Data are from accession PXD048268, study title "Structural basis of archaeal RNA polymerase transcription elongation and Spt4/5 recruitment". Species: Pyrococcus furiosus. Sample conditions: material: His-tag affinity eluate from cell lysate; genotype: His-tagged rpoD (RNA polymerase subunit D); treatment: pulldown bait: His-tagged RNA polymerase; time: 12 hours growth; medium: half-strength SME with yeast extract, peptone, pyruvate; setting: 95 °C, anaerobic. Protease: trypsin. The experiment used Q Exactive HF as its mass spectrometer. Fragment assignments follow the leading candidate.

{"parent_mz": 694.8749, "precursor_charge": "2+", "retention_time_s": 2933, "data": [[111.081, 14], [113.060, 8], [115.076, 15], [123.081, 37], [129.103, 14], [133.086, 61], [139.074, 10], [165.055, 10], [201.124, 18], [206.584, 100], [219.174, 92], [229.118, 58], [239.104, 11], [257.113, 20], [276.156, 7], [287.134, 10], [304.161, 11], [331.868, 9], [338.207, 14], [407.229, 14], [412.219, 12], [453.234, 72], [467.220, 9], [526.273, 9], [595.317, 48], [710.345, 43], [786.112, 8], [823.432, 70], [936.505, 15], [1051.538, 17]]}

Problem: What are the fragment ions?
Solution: [(287.134, "y2-NH3+"), (304.161, "y2+"), (338.207, "b3+"), (412.219, "y6++"), (453.234, "b4+"), (467.220, "y3+"), (526.273, "y8++"), (595.317, "y4+"), (710.345, "y5+"), (823.432, "y6+"), (936.505, "y7+"), (1051.538, "y8+")]

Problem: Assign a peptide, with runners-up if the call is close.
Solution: [-17.0265]-QILDILDKYRE
Reliability: confident

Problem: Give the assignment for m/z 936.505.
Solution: m/z 936.505 = y7+; the last 7 residues (ILDKYRE), charge 1+.

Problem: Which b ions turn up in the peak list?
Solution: b3 and b4.